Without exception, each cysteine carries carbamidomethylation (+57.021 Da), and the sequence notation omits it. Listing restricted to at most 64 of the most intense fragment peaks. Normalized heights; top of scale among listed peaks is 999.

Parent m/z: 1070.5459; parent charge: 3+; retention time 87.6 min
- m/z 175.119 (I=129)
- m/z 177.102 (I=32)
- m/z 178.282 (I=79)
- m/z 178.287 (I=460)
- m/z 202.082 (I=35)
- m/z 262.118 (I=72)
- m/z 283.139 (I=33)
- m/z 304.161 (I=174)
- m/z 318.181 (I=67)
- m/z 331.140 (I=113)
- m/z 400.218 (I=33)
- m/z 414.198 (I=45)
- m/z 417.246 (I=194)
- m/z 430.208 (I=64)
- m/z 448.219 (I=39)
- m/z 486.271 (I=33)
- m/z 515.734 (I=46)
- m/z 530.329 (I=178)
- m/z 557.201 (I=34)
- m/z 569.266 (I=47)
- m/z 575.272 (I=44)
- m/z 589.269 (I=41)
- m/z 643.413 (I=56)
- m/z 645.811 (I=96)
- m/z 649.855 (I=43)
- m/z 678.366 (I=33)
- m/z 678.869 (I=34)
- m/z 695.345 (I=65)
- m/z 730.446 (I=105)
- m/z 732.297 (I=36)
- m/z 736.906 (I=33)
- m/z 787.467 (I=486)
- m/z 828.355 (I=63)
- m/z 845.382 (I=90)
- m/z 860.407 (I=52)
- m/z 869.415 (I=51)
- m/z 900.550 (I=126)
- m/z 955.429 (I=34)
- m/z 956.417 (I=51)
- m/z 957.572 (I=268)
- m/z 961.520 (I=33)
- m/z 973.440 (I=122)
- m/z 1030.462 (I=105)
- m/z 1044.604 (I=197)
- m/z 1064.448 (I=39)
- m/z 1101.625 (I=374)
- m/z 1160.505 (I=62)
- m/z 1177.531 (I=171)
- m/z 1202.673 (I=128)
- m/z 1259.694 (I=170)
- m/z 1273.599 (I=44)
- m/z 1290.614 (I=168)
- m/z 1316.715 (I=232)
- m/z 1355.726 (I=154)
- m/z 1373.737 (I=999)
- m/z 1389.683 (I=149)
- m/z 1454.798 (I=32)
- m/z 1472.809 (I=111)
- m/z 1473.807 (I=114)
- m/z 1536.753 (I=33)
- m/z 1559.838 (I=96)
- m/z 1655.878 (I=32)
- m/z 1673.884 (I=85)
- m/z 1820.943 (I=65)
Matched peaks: 1373.737 = y15, 787.467 = y7, 1101.625 = y11, 957.572 = y9, 1316.715 = y14, 1044.604 = y10, 417.246 = y3, 530.329 = y4, 304.161 = y2, 1177.531 = b11, 1259.694 = y13, 1290.614 = b12, 1355.726 = y15-H2O, 1389.683 = b13, 175.119 = y1, 1202.673 = y12, 900.550 = y8, 973.440 = b9, 1473.807 = y16 iso1, 1472.809 = y16, 730.446 = y6, 1030.462 = b10, 1559.838 = y17, 845.382 = b8, 1673.884 = y18, 262.118 = int. FN, 318.181 = int. GFL, 1820.943 = y19, 828.355 = b8-NH3, 1160.505 = b11-NH3, 643.413 = y5, 956.417 = b9-NH3, 414.198 = b4, 1273.599 = b12-NH3, 649.855 = y14-H2O++, 448.219 = int. VFNS, 732.297 = b7, 202.082 = int. NS, 955.429 = b9-H2O, 678.869 = y15-H2O++ iso1, 557.201 = b5-NH3, 1536.753 = b14, 678.366 = y15-H2O++, 400.218 = y3-NH3, 736.906 = y16++, 1655.878 = y18-H2O, 1454.798 = y16-H2O
Sequence: LADNCTGLQGFLVFNSVGGGTGSGLGSLLLER, 99%
Calculated mass: 3208.6187 Da
Precursor mass error: -0.9 ppm
Stretches of unproven order: L1-N4, C5-G7

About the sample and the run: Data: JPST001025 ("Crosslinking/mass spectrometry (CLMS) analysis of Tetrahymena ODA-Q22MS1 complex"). The proteins had been digested by trypsin. Instrument | Orbitrap Fusion Lumos.